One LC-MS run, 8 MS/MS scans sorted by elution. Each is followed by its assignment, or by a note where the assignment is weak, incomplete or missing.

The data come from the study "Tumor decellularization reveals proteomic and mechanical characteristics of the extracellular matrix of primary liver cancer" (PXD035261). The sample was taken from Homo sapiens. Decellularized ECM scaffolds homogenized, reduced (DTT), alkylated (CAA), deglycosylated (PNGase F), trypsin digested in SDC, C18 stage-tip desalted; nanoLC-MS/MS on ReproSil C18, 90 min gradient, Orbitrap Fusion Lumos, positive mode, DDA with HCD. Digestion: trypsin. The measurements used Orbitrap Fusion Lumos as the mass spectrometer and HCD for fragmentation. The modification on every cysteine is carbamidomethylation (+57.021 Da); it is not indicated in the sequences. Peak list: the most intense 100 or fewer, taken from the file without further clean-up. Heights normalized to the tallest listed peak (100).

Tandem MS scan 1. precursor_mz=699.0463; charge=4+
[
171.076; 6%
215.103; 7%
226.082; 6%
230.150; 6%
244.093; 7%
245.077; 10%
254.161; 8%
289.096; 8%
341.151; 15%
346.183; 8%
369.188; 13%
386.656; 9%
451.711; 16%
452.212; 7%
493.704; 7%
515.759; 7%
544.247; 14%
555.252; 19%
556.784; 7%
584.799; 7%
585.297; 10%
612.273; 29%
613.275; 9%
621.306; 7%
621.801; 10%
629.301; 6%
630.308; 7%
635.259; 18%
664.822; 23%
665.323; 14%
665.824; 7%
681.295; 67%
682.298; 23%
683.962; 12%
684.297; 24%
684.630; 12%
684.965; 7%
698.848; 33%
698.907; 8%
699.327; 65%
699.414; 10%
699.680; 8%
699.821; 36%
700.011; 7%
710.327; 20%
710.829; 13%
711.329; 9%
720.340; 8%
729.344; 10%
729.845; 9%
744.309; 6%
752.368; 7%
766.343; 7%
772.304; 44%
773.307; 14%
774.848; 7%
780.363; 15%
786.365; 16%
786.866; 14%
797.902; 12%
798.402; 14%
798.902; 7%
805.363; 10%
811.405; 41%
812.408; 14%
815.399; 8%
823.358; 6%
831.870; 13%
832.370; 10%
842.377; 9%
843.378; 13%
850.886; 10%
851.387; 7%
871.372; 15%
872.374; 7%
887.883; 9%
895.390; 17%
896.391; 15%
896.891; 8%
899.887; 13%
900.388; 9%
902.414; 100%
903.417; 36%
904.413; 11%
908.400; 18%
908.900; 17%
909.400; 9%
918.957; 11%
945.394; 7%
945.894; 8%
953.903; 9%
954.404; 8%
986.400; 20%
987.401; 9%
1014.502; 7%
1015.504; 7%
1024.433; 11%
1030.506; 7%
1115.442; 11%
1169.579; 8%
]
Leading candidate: unassigned

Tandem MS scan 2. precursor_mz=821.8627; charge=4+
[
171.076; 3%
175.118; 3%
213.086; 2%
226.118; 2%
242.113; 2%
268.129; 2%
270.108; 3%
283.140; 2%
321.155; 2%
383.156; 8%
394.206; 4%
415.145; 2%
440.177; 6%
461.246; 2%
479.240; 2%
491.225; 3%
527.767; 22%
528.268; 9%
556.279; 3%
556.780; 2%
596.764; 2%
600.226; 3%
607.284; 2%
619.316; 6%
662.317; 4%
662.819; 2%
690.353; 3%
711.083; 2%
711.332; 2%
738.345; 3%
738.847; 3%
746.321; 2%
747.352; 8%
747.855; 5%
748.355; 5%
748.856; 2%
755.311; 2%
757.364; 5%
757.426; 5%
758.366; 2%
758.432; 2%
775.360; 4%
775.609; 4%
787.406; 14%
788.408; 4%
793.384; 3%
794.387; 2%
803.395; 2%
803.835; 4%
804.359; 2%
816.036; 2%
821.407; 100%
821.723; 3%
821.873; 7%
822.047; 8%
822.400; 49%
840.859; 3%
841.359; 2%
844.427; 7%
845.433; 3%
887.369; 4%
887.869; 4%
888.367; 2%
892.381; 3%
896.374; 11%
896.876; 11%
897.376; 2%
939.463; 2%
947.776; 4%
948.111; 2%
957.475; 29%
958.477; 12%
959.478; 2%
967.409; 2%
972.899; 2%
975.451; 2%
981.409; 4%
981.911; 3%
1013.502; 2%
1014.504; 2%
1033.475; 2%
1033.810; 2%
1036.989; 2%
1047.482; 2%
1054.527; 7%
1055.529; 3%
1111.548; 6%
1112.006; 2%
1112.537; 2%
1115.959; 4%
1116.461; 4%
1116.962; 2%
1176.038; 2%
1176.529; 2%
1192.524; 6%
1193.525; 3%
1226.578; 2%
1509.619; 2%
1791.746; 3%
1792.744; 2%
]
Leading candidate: GPAGPP[Oxidation]GGP[Oxidation]GDKGDP[Oxidation]GEDGQP[Oxidation]GPDGPP[Oxidation]GPAGTTGQR (likely)
Fragment assignments: 171.076 [internal P[Oxidation]G], 175.118 [y(1)], 213.086 [internal PD], 226.118 [b(3)], 242.113 [internal QP[Oxidation]], 268.129 [internal GPP[Oxidation]], 270.108 [internal GPD], 283.140 [b(4)], 383.156 [internal P[Oxidation]GPD], 394.206 [y(8)++], 415.145 [internal DP[Oxidation]GE], 440.177 [internal P[Oxidation]GPDG], 461.246 [y(4)], 479.240 [y(10)++], 527.767 [y(11)++], 528.268 [y(11)++ isotope], 556.279 [y(12)++], 556.780 [y(12)++ isotope], 596.764 [b(14)++], 600.226 [internal P[Oxidation]GEDGQ], 607.284 [b(8)], 619.316 [y(6)], 662.317 [y(14)++], 662.819 [y(14)++ isotope], 690.353 [y(7)], 738.345 [y(16)-H2O++], 738.847 [y(16)-H2O++ isotope], 746.321 [b(17)++], 747.352 [y(16)++], 747.855 [y(16)++ isotope], 748.355 [y(16)++ 2nd isotope], 748.856 [y(16)++ 3rd isotope], 787.406 [y(8)], 788.408 [y(8) isotope], 803.835 [b(18)++], 844.427 [y(9)], 845.433 [y(9) isotope], 887.369 [b(20)-H2O++], 887.869 [b(20)-H2O++ isotope], 888.367 [b(20)-H2O++ 2nd isotope], 892.381 [b(11)], 896.374 [b(20)++], 896.876 [b(20)++ isotope], 897.376 [b(20)++ 2nd isotope], 939.463 [y(10)-H2O], 957.475 [y(10)], 958.477 [y(10) isotope], 959.478 [y(10) 2nd isotope], 972.899 [b(22)-NH3++], 981.409 [b(22)++], 981.911 [b(22)++ isotope], 1054.527 [y(11)], 1055.529 [y(11) isotope], 1111.548 [y(12)], 1115.959 [b(25)++], 1116.461 [b(25)++ isotope], 1116.962 [b(25)++ 2nd isotope], 1192.524 [b(14)], 1193.525 [b(14) isotope], 1226.578 [y(13)], 1791.746 [b(20)], 1792.744 [b(20) isotope]

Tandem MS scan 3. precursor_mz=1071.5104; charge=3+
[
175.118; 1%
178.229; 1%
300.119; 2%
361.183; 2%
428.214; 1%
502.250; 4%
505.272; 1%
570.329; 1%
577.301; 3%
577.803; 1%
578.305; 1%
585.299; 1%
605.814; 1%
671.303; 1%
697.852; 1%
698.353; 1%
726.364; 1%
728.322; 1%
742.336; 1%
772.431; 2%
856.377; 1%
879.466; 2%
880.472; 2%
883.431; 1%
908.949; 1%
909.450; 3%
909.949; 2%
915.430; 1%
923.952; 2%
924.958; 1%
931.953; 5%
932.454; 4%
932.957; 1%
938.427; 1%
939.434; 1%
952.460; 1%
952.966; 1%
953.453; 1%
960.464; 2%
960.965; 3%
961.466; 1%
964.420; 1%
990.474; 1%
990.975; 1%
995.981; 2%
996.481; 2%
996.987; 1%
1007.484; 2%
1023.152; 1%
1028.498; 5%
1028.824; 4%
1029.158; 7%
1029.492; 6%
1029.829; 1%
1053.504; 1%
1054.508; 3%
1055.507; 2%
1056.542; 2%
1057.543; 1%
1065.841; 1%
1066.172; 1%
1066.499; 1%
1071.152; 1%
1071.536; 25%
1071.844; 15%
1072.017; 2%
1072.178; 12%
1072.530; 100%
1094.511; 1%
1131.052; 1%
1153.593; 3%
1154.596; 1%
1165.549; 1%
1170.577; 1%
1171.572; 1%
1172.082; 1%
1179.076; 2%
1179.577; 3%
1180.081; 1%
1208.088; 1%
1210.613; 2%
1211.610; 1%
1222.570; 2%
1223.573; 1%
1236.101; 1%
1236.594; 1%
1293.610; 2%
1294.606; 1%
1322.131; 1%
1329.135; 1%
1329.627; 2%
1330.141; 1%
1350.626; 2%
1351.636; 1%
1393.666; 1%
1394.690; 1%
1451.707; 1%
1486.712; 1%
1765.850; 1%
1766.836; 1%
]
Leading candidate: unknown

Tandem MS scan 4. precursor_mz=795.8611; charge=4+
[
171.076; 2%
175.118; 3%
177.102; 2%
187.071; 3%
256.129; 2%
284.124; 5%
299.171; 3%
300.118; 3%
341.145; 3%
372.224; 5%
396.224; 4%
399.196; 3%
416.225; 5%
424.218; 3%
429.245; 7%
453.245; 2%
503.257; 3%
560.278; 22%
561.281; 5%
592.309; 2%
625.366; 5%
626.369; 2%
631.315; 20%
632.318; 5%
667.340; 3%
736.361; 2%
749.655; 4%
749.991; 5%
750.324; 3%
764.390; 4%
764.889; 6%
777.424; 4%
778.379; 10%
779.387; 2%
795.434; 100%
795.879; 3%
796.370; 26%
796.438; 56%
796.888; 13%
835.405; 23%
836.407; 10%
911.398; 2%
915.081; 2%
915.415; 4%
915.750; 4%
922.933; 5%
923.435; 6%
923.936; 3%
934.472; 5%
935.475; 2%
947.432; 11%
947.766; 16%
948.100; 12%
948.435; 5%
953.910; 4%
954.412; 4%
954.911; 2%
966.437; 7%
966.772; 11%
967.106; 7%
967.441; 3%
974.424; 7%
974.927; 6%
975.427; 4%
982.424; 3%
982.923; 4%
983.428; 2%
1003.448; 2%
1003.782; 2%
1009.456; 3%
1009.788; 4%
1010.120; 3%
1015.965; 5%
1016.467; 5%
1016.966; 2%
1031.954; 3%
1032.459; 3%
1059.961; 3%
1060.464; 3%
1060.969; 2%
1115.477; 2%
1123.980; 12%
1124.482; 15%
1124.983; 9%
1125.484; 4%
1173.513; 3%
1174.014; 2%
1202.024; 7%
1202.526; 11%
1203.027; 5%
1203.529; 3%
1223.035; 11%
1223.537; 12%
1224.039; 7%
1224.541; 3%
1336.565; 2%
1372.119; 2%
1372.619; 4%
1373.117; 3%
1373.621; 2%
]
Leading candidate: GPEGPP[Oxidation]GKP[Oxidation]GEDGEP[Oxidation]GRNGNP[Oxidation]GEVGFAGSP[Oxidation]GAR (likely)
Fragment assignments: 171.076 [internal P[Oxidation]G], 175.118 [y(1)], 187.071 [internal EG], 256.129 [a(3)], 284.124 [b(3)], 299.171 [internal P[Oxidation]GK], 300.118 [internal P[Oxidation]GE], 341.145 [b(4)], 396.224 [internal PP[Oxidation]GK], 399.196 [y(4)-NH3], 416.225 [y(4)], 503.257 [y(5)], 560.278 [y(6)], 561.281 [y(6) isotope], 631.315 [y(7)], 632.318 [y(7) isotope], 736.361 [b(8)], 749.655 [b(23)+++], 749.991 [b(23)+++ isotope], 750.324 [b(23)+++ 2nd isotope], 778.379 [y(8)], 779.387 [y(8) isotope], 835.405 [y(9)], 836.407 [y(9) isotope], 915.081 [y(28)+++], 915.415 [y(28)+++ isotope], 915.750 [y(28)+++ 2nd isotope], 922.933 [y(19)++], 923.435 [y(19)++ isotope], 923.936 [y(19)++ 2nd isotope], 934.472 [y(10)], 935.475 [y(10) isotope], 947.432 [y(29)+++], 947.766 [y(29)+++ isotope], 948.100 [y(29)+++ 2nd isotope], 948.435 [y(29)+++ 3rd isotope], 966.437 [y(30)+++], 966.772 [y(30)+++ isotope], 967.106 [y(30)+++ 2nd isotope], 967.441 [y(30)+++ 3rd isotope], 974.424 [b(20)++], 974.927 [b(20)++ isotope], 975.427 [b(20)++ 2nd isotope], 1009.456 [y(31)+++], 1009.788 [y(31)+++ isotope], 1010.120 [y(31)+++ 2nd isotope], 1015.965 [y(21)++], 1016.467 [y(21)++ isotope], 1016.966 [y(21)++ 2nd isotope], 1123.980 [b(23)++], 1124.482 [b(23)++ isotope], 1124.983 [b(23)++ 2nd isotope], 1125.484 [b(23)++ 3rd isotope], 1173.513 [b(24)++], 1174.014 [b(24)++ isotope], 1202.024 [b(25)++], 1202.526 [b(25)++ isotope], 1203.027 [b(25)++ 2nd isotope], 1203.529 [b(25)++ 3rd isotope], 1223.035 [y(25)++], 1223.537 [y(25)++ isotope], 1224.039 [y(25)++ 2nd isotope], 1224.541 [y(25)++ 3rd isotope], 1336.565 [b(14)], 1372.119 [y(28)++], 1372.619 [y(28)++ isotope], 1373.117 [y(28)++ 2nd isotope], 1373.621 [y(28)++ 3rd isotope]

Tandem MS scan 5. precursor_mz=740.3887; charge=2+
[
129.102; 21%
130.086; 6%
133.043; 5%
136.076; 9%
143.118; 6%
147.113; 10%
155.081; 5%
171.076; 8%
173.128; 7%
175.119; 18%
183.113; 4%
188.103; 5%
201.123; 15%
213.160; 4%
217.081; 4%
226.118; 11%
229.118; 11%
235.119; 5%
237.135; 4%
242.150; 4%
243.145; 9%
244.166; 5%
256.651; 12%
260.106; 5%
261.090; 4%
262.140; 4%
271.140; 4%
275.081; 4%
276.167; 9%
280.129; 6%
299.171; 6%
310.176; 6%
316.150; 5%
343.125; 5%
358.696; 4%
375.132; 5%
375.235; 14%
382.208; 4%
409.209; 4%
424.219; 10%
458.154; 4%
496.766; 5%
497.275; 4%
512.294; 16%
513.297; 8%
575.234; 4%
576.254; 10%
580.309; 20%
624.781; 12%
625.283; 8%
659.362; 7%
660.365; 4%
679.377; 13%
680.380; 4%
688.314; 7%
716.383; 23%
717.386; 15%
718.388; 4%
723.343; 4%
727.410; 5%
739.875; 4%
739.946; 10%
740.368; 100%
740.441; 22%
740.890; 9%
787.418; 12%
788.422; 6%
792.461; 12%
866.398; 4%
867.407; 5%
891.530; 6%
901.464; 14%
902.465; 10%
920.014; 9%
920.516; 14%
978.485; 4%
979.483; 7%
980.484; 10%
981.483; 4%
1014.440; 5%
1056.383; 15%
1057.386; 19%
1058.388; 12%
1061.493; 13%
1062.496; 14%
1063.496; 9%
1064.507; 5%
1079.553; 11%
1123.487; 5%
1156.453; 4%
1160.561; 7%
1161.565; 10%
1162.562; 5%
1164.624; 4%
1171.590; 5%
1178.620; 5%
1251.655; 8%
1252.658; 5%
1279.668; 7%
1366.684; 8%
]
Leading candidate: IDSGSEVIVGVNKY (near certain)
Chemical formula: C65H106N16O23 | Share of listed intensity explained: 17% | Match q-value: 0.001
Fragment assignments: 136.076 [imm(Y)], 201.123 [a(2)], 229.118 [b(2)], 271.140 [internal GVN], 310.176 [y(2)], 316.150 [b(3)], 424.219 [y(3)], 580.309 [y(5)], 679.377 [y(6)], 680.380 [y(6) isotope], 688.314 [b(7)], 792.461 [y(7)], 891.530 [y(8)], 1164.624 [y(11)], 1251.655 [y(12)], 1252.658 [y(12) isotope], 1366.684 [y(13)]

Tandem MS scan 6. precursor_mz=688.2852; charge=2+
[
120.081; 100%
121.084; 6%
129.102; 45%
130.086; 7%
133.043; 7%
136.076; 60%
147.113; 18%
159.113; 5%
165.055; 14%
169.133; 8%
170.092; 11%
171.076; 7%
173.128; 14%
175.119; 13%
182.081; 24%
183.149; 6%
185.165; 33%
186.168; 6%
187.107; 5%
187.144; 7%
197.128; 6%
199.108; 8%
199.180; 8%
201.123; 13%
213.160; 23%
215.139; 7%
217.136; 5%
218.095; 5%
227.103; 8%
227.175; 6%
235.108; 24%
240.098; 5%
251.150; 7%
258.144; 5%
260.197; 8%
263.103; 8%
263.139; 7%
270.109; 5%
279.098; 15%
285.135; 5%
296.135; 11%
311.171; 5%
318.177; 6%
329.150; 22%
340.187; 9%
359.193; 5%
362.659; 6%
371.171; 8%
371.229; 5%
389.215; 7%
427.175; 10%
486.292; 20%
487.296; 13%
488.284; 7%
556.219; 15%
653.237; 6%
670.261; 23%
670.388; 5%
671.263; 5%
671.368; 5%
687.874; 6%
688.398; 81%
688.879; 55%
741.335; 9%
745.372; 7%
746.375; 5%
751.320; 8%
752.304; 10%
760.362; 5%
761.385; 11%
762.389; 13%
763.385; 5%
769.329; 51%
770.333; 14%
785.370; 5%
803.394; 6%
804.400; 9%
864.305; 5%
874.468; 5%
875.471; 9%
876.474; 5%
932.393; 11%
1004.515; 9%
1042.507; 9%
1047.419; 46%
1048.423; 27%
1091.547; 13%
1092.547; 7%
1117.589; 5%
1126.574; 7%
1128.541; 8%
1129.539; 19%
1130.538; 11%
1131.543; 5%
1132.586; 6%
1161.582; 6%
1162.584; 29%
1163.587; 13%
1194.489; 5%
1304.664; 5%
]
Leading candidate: GTHMENVYDFY (near certain)
Chemical formula: C62H82N14O20S | Share of listed intensity explained: 35% | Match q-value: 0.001
Fragment assignments: 120.081 [imm(F)], 121.084 [imm(F) isotope], 136.076 [imm(Y)], 182.081 [y(1)], 296.135 [b(3)], 329.150 [y(2)], 427.175 [b(4)], 556.219 [b(5)], 653.237 [b(6)-NH3], 670.261 [b(6)], 671.263 [b(6) isotope], 741.335 [a(7)], 751.320 [b(7)-H2O], 752.304 [b(7)-NH3], 769.329 [b(7)], 770.333 [b(7) isotope], 932.393 [b(8)], 1047.419 [b(9)], 1048.423 [b(9) isotope], 1194.489 [b(10)]

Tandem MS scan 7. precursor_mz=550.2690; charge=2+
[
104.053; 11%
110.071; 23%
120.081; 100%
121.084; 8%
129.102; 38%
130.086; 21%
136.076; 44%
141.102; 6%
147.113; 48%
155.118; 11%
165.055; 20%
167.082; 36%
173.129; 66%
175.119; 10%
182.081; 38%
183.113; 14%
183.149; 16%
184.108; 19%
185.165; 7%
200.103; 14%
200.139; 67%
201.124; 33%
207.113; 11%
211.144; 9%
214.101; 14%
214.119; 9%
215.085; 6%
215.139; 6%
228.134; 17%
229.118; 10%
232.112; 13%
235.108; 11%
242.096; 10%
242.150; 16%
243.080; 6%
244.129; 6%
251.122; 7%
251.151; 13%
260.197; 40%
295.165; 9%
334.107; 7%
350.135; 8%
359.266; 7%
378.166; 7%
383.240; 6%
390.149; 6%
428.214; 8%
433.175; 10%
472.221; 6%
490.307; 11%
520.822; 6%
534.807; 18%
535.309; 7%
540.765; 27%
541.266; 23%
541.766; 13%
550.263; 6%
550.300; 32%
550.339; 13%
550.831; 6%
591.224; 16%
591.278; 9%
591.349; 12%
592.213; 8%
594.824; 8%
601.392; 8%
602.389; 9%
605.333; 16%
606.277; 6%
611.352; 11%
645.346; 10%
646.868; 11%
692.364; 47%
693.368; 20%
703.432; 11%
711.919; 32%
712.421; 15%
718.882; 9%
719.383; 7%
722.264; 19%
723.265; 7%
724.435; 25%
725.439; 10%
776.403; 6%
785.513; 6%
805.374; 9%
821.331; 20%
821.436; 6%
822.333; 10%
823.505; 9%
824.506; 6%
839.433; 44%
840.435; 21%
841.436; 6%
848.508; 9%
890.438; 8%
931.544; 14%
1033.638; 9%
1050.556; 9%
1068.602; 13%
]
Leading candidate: AQLDYVDLY (likely)
Fragment assignments: 136.076 [imm(Y)], 182.081 [y(1)], 200.103 [b(2)], 295.165 [y(2)], 428.214 [b(4)], 591.278 [b(5)], 805.374 [b(7)]

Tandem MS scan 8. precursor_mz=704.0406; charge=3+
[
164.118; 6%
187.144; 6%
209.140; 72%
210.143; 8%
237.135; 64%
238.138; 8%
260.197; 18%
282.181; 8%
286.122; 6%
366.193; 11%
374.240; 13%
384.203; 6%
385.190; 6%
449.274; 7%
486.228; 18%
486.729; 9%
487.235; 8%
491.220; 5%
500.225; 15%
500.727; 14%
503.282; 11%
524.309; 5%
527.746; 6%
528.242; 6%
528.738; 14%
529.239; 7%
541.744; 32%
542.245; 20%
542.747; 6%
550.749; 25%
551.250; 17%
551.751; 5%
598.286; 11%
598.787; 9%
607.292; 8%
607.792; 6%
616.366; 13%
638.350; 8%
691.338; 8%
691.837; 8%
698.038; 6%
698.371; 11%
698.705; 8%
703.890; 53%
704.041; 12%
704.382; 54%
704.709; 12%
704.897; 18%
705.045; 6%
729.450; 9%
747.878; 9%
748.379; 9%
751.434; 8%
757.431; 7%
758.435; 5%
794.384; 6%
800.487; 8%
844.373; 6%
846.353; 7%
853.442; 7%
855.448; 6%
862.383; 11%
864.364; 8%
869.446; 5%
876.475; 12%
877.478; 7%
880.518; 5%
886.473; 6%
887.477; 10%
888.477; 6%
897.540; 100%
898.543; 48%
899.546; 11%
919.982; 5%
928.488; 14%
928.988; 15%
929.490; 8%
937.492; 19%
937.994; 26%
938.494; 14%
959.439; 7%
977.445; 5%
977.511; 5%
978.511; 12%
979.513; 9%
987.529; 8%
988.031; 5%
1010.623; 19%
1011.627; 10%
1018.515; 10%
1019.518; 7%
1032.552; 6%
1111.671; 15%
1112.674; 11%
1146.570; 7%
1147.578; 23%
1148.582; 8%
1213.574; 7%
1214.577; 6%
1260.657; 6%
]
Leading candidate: HVFW[Trp->Kynurenin]GSGSHTLPALLENLK (very likely)
Chemical formula: C97H148N26O27 | Share of listed intensity explained: 67%
Fragment assignments: 209.140 [a(2)], 210.143 [a(2) isotope], 237.135 [b(2)], 238.138 [b(2) isotope], 260.197 [y(2)], 282.181 [internal LPA], 366.193 [b(3)-H2O], 374.240 [y(3)], 384.203 [b(3)], 449.274 [y(8)++], 491.220 [b(9)-H2O++], 500.225 [b(9)++], 500.727 [b(9)++ isotope], 503.282 [y(4)], 524.309 [internal PALLE], 541.744 [b(10)-H2O++], 542.245 [b(10)-H2O++ isotope], 542.747 [b(10)-H2O++ 2nd isotope], 550.749 [b(10)++], 551.250 [b(10)++ isotope], 551.751 [b(10)++ 2nd isotope], 598.286 [b(11)-H2O++], 598.787 [b(11)-H2O++ isotope], 607.292 [b(11)++], 607.792 [b(11)++ isotope], 616.366 [y(5)], 638.350 [internal PALLEN], 691.338 [b(13)++], 691.837 [b(13)++ isotope], 698.038 [precursor-H2O+++], 698.371 [precursor-NH3+++], 698.705 [precursor-NH3+++ isotope], 704.041 [precursor+++], 729.450 [y(6)], 747.878 [b(14)++], 748.379 [b(14)++ isotope], 800.487 [y(7)], 844.373 [b(8)-H2O], 855.448 [y(16)-NH3++], 862.383 [b(8)], 880.518 [y(8)-NH3], 897.540 [y(8)], 898.543 [y(8) isotope], 899.546 [y(8) 2nd isotope], 928.488 [y(17)-H2O++], 928.988 [y(17)-H2O++ isotope], 929.490 [y(17)-H2O++ 2nd isotope], 937.492 [y(17)++], 937.994 [y(17)++ isotope], 938.494 [y(17)++ 2nd isotope], 978.511 [y(18)-NH3++], 1010.623 [y(9)], 1011.627 [y(9) isotope], 1111.671 [y(10)], 1112.674 [y(10) isotope], 1213.574 [b(11)], 1214.577 [b(11) isotope]